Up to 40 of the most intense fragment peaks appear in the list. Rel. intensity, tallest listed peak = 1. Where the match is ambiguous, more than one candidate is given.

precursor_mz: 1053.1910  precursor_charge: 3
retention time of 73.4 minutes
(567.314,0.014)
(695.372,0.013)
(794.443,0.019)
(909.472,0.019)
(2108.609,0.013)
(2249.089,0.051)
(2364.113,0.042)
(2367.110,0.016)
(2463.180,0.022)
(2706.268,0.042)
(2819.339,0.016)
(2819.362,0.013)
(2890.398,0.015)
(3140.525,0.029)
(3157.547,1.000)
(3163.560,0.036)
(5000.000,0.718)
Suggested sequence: GPIAIDQVDPQGNFIVIENAGSTGKDQDMK
Confidence: 60%
Measured neutral mass: 3156.551 Da
Peaks accounted for: 567.31 [b6]; 695.37 [b7]; 794.44 [b8]; 909.47 [b9]; 2249.09 [y21]; 2364.11 [y22]; 2463.18 [y23]; 2706.27 [y25]; 2819.36 [y26]; 2890.40 [y27]; 3157.55 [parent]

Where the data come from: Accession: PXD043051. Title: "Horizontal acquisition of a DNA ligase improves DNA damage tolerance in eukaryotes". Taxon: Adineta vaga. Conditions of this sample: material: whole animal soluble protein extract. Proteolysis: trypsin. Measurements were performed with timsTOF Pro as the instrument.